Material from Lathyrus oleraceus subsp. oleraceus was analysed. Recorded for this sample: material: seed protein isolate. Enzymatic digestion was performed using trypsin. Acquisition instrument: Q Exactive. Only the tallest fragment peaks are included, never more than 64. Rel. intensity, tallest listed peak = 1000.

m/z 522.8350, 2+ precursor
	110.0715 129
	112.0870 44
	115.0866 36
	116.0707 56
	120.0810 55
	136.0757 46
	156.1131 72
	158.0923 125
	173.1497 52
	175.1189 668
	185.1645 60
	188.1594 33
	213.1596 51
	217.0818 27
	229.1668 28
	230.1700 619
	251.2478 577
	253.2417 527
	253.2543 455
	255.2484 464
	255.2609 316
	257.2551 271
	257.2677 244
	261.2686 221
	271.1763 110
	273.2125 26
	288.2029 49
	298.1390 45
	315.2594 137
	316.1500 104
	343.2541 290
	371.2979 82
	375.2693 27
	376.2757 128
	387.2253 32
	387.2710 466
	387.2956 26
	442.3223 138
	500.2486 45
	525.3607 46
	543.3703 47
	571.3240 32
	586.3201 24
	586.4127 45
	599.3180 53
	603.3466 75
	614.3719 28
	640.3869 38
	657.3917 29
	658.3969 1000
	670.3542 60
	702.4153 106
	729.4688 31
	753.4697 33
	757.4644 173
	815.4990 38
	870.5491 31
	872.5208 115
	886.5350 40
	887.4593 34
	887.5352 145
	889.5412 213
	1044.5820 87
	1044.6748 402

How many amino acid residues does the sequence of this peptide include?
7 residues.

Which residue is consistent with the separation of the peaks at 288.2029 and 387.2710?
Subtraction gives 99.0681, which matches the residue mass of valine (V) (99.0684).

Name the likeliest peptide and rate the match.
[TMT6plex]-LVTDVLR - very strong

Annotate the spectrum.
112.0870 is R-NH3 immonium, 158.0923 is y1-NH3, 175.1189 is y1, 230.1700 is intact tag, 271.1763 is y2-NH3, 288.2029 is y2, 298.1390 is int. VTD-H2O, 315.2594 is a1, 316.1500 is int. VTD, 343.2541 is b1, 387.2710 is y3, 442.3223 is b2, 525.3607 is b3-H2O, 543.3703 is b3, 586.3201 is y5-NH3, 603.3466 is y5, 640.3869 is b4-H2O, 658.3969 is b4, 702.4153 is y6, 729.4688 is a5, 757.4644 is b5, 870.5491 is b6

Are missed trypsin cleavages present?
Missed cleavages: none.

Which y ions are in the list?
y1, y2, y3, y5 and y6.

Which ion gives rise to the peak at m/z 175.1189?
The peak at m/z 175.1189 is y1: the last residue (R), charge 1+.

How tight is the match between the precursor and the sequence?
The error is +1.2 ppm, given a calculated m/z of 522.8344.